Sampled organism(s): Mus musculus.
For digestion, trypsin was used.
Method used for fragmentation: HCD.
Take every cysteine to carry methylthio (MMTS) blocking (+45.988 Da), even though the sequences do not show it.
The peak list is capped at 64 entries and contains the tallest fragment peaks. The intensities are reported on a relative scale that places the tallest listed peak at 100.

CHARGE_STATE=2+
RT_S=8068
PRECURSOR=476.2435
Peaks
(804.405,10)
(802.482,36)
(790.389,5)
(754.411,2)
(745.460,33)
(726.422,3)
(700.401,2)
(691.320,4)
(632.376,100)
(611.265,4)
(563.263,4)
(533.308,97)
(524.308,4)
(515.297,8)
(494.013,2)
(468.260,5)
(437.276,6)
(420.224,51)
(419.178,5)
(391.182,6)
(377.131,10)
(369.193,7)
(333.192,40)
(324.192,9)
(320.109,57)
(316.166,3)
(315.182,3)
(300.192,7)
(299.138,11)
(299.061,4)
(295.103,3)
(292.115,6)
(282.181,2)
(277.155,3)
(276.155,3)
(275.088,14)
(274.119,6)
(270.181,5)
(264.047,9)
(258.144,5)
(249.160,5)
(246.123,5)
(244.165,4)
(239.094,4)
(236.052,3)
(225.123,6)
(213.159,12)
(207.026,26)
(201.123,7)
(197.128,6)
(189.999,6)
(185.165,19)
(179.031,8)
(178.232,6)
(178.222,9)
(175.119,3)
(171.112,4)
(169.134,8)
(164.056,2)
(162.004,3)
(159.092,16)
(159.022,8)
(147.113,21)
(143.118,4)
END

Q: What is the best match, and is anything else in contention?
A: CGLVLSWK 99%

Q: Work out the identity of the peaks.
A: 147.11 -> y1 +K, 333.19 -> y2 +W, 420.22 -> y3 +S, 533.31 -> y4 +L, 632.38 -> y5 +V, 745.46 -> y6 +L, 802.48 -> y7 +G, 207.03 -> b2 +CG, 320.11 -> b3 +L, 419.18 -> b4 +V, 315.18 -> y2-H2O, 316.17 -> y2-NH3, 515.30 -> y4-H2O, 179.03 -> a2, 292.12 -> a3, 391.18 -> a4, 143.12 -> int GL-CO, 171.11 -> int GL, 185.17 -> int LV-CO, 201.12 -> int LS, 213.16 -> int LV, 246.12 -> int SW-CO, 270.18 -> int GLV, 274.12 -> int SW, 282.18 -> int VLS-H2O, 300.19 -> int VLS, 159.09 -> immonium W